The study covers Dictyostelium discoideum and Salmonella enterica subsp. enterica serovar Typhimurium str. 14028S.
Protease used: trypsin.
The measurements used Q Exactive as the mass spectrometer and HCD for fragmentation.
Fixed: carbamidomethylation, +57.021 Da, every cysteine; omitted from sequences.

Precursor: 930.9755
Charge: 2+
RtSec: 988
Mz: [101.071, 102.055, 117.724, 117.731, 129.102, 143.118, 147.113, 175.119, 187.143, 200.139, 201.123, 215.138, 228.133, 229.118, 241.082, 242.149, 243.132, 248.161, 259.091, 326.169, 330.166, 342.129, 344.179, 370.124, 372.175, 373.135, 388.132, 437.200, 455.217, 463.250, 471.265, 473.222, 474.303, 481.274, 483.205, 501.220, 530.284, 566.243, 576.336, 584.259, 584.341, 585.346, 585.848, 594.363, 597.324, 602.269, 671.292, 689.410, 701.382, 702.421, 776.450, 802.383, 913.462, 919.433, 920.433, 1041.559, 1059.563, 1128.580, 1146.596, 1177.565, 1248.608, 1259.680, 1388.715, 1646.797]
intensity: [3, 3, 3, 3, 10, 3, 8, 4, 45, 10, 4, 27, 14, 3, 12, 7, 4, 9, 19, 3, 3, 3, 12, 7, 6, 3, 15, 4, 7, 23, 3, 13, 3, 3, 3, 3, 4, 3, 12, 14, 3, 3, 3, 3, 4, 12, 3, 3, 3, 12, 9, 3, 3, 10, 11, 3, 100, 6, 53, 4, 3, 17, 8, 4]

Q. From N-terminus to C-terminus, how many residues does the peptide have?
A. Length: 17 residues.

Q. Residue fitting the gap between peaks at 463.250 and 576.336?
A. Difference 113.086, in line with leucine or isoleucine (L/I) (residue mass 113.084).

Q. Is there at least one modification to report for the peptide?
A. No, none.

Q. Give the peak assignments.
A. 101.071 Imm-Q | 102.055 Imm-E | 129.102 y1-H2O | 147.113 y1 | 187.143 a2 | 201.123 int. LS | 215.138 b2 | 241.082 int. EE-H2O | 243.132 int. IE | 248.161 y2 | 259.091 int. EE | 326.169 b3-H2O | 330.166 int. ELS | 344.179 b3 | 370.124 int. EEE-H2O | 372.175 int. IEE | 388.132 int. EEE | 455.217 b4-H2O | 463.250 y4 | 473.222 b4 | 501.220 int. IEEE | 530.284 y10 2+ | 576.336 y5 | 584.259 b5-H2O | 597.324 int. PGESLL | 602.269 b5 | 689.410 y6 | 776.450 y7 | 802.383 b7 | 1041.559 y10-H2O | 1059.563 y10 | 1128.580 y11-H2O | 1146.596 y11 | 1259.680 y12 | 1388.715 y13 | 1646.797 y15

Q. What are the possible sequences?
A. TIEEELSPGESLLSQTK
Certainty: 99%

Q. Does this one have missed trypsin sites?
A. None present.

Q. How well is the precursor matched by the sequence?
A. The error is 0.0 ppm, given a calculated m/z of 930.9755.

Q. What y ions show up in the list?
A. y1, y2, y4, y5, y6, y7, y10, y11, y12, y13 and y15.